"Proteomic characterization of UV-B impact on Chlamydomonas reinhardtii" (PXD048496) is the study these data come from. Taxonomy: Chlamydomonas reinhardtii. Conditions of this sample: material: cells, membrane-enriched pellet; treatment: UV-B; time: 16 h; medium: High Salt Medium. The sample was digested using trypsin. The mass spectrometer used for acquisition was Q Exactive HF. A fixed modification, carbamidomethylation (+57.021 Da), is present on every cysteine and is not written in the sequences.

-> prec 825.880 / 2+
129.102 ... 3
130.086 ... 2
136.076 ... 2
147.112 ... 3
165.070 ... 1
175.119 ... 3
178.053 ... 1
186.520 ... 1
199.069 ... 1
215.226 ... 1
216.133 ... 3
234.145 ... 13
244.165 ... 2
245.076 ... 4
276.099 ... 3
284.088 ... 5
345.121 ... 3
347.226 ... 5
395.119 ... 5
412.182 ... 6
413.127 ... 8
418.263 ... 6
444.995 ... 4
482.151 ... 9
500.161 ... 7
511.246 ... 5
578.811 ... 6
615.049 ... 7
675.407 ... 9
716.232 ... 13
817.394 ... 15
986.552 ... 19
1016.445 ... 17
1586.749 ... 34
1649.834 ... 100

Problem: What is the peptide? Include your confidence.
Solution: [-17.0265]-QGDESTDM[+15.9949]IKEAISK
How sure: secure, 99%
Alternatives: -

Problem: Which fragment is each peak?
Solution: y1 +K at 147.112, y2 +S at 234.145, y3 +I at 347.226, y4 +A at 418.263, y6 +KE at 675.407, b3 +[-17.0265]-QGD at 284.088, b4 +E at 413.127, b5 +S at 500.161, b7 +TD at 716.232, y1-18 at 129.102, y1-17 at 130.086, y2-18 at 216.133, y9-64 at 986.552, b4-18 at 395.119, b5-18 at 482.151

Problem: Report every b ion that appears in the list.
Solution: b3, b4, b5 and b7.

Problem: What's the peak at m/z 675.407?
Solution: You are looking at y6 at m/z 675.407, which corresponds to the last 6 residues (KEAISK), charge 1+.

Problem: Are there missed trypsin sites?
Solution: The peptide has 1, after K10.